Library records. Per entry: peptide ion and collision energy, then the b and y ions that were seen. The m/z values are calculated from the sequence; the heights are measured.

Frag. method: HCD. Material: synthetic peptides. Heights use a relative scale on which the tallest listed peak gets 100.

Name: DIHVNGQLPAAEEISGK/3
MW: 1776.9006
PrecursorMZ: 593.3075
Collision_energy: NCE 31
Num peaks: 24
147.113 4 y1
204.134 6 y2
229.118 2 b2
291.166 17 y3
318.659 8 b6++
366.177 32 b3
382.688 7 b7++
404.250 11 y4
439.230 3 b8++
451.235 86 y9++
465.246 23 b4
487.756 1 b9++
507.777 2 y10++
533.293 11 y5
579.289 11 b5
636.310 14 b6
662.336 14 y6
733.373 44 y7
764.369 93 b7
804.410 41 y8
877.453 30 b8
901.463 100 y9
1014.547 2 y10
1045.542 1 b10

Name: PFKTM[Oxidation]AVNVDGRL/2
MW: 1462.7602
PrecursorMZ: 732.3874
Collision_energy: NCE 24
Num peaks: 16
132.102 16 y1
245.128 37 b2
345.224 73 y3
373.223 41 b3
460.251 14 y4
474.271 20 b4
610.327 100 y11++
666.840 58 b12++
673.363 68 y6
683.861 64 y12++
772.431 28 y7
791.412 19 b7
843.468 31 y8
990.504 30 y9
1091.551 64 y10
1119.550 37 b10

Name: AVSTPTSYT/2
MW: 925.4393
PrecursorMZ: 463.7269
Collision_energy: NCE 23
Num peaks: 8
120.066 45 y1
171.113 100 b2
283.129 21 y2
568.261 38 y5
644.325 7 b7
669.309 6 y6
756.341 21 y7
807.388 17 b8

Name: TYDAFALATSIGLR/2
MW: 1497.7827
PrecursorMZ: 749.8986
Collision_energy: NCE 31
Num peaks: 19
175.119 9 y1
265.118 28 b2
288.203 3 y2
345.224 16 y3
380.145 72 b3
451.182 30 b4
458.309 9 y4
545.341 21 y5
598.251 6 b5
646.388 48 y6
669.288 8 b6
717.425 96 y7
782.372 4 b7
830.509 85 y8
853.409 2 b8
901.547 100 y9
1048.615 57 y10
1119.652 21 y11
1234.679 46 y12

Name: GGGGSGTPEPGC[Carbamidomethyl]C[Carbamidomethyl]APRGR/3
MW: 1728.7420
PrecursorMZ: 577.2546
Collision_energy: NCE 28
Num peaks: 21
115.050 1 b2
172.072 1 b3
175.119 1 y1
229.093 2 b4
232.140 1 y2
316.125 4 b5
373.147 1 b6
438.700 1 y7++
467.211 1 y8++
474.194 3 b7
515.737 21 y9++
571.247 19 b8
580.258 3 y10++
628.785 100 y11++
679.309 8 y12++
700.290 1 b9
707.819 22 y13++
751.335 9 y14++
779.846 2 y15++
808.357 1 y16++
1030.467 1 y9

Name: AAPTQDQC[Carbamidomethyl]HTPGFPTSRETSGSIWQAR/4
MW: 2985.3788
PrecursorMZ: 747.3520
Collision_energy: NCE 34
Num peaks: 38
143.081 9 b2
175.119 8 y1
240.134 1 b3
246.156 1 y2
280.651 1 y4++
374.215 2 y3
525.934 1 y14+++
560.294 5 y4
626.315 5 y17+++
645.831 1 y11++
659.997 1 y18+++
673.378 1 y5
689.347 2 y12++
712.326 7 b7
739.871 4 y13++
759.027 1 y20+++
760.410 1 y6
788.397 38 y14++
801.713 2 y21+++
817.432 3 y7
840.056 5 y22+++
861.932 5 y15++
871.731 4 b24+++
872.357 2 b8
882.742 5 y23+++
890.442 13 y16++
904.464 3 y8
914.417 4 b25+++
916.425 12 y24+++
938.969 100 y17++
948.775 10 y25+++
989.492 15 y18++
1005.511 3 y9
1058.022 8 y19++
1134.554 2 y10
1138.037 4 y20++
1202.067 2 y21++
1259.580 2 y22++

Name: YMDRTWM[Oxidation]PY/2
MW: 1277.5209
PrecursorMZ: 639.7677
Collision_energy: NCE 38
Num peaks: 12
182.081 6 y1
279.134 100 y2
295.111 3 b2
410.138 2 b3
426.169 2 y3
566.239 14 b4
667.287 13 b5
853.366 36 b6
869.397 1 y6
984.424 3 y7
1000.402 17 b7
1115.465 2 y8

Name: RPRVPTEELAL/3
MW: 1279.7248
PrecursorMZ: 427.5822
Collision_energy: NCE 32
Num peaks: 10
132.102 33 y1
203.139 7 y2
254.161 1 b2
354.219 1 b6++
418.741 13 b7++
483.262 100 b8++
509.331 1 b4
539.804 55 b9++
575.322 25 b10++
965.516 4 b8

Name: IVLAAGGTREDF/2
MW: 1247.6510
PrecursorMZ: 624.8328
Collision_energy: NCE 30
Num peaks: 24
166.086 5 y1
213.160 100 b2
281.113 2 y2
326.244 35 b3
391.177 1 y7++
397.281 14 b4
410.156 1 y3
426.696 5 y8++
462.215 2 y9++
468.318 4 b5
518.757 6 y10++
525.340 1 b6
566.257 2 y4
568.291 1 y11++
667.305 4 y5
724.326 15 y6
781.348 73 y7
839.510 1 b9
852.385 79 y8
923.422 66 y9
968.552 1 b10
1036.506 67 y10
1083.579 1 b11
1135.574 6 y11

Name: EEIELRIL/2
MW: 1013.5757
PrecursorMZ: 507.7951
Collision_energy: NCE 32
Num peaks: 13
132.102 6 y1
245.186 4 y2
259.092 24 b2
372.177 2 b3
378.753 5 y6++
401.287 29 y3
501.219 1 b4
514.371 71 y4
643.414 100 y5
756.498 56 y6
770.404 2 b6
883.488 1 b7
885.540 3 y7

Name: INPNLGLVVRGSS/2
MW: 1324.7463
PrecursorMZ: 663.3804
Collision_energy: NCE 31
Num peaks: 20
106.050 1 y1
193.082 1 y2
228.134 21 b2
325.187 17 b3
406.204 9 y4
439.230 4 b4
501.291 1 y10++
505.273 16 y5
549.817 100 y11++
552.314 4 b5
604.341 26 y6
606.838 5 y12++
609.336 1 b6
717.425 12 y7
722.420 1 b7
774.447 64 y8
887.531 26 y9
1001.574 12 y10
1098.627 45 y11
1212.670 2 y12

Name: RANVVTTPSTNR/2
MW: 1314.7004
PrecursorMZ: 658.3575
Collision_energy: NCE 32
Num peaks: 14
175.119 86 y1
228.146 10 b2
441.257 10 b4
540.325 35 b5
574.294 16 y5
742.421 100 b7
776.390 47 y7
875.458 41 y8
926.505 13 b9
974.527 14 y9
1027.553 17 b10
1088.569 25 y10
1141.596 66 b11
1159.607 93 y11

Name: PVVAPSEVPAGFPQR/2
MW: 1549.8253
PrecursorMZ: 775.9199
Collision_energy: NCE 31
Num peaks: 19
175.119 8 y1
197.128 77 b2
296.197 72 b3
367.234 37 b4
400.230 8 y3
547.299 2 y4
592.807 7 y11++
604.320 2 y5
628.325 2 y12++
675.357 3 y6
680.361 5 b7
772.410 60 y7
779.430 4 b8
871.478 12 y8
1000.521 6 y9
1087.553 8 y10
1184.606 100 y11
1255.643 24 y12
1354.711 16 y13